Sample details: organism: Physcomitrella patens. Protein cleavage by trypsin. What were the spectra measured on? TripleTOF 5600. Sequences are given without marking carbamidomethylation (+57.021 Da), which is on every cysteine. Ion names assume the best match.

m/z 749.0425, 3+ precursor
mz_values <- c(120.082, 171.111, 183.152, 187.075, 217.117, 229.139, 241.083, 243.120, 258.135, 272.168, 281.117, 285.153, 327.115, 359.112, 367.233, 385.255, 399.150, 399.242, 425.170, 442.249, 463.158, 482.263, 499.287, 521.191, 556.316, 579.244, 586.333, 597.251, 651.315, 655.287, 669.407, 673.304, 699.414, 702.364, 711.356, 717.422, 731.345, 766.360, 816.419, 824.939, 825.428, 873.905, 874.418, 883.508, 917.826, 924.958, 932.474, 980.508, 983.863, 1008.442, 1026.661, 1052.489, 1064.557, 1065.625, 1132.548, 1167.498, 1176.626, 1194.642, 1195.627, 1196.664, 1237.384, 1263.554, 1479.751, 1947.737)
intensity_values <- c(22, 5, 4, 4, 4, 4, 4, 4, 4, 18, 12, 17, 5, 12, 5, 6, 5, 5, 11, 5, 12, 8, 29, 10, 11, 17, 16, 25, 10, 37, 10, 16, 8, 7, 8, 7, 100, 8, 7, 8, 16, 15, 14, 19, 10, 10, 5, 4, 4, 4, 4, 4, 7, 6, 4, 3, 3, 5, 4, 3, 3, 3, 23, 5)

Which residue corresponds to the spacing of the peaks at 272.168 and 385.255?
The gap equals 113.087 and corresponds to leucine or isoleucine (L/I), which has a residue mass of 113.084.

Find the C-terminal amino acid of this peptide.
Arginine (R)

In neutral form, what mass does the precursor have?
2244.106 Da, calculated as (m/z − 1.00728) × 3.

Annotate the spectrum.
- 499.287: b5
- 883.508: y8
- 272.168: y2
- 285.153: b3
- 586.333: y5
- 873.905: y15²⁺
- 824.939: y15-H3PO4²⁺
- 482.263: b5-NH3
- 699.414: y6
- 1065.625: y10-H3PO4
- 385.255: y3
- 171.111: b2
- 442.249: y8²⁺
- 1194.642: y11-H3PO4
- 1195.627: b11

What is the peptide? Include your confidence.
- AVNITPLEDELS[Phospho]PSINSIPR (prob. 99%)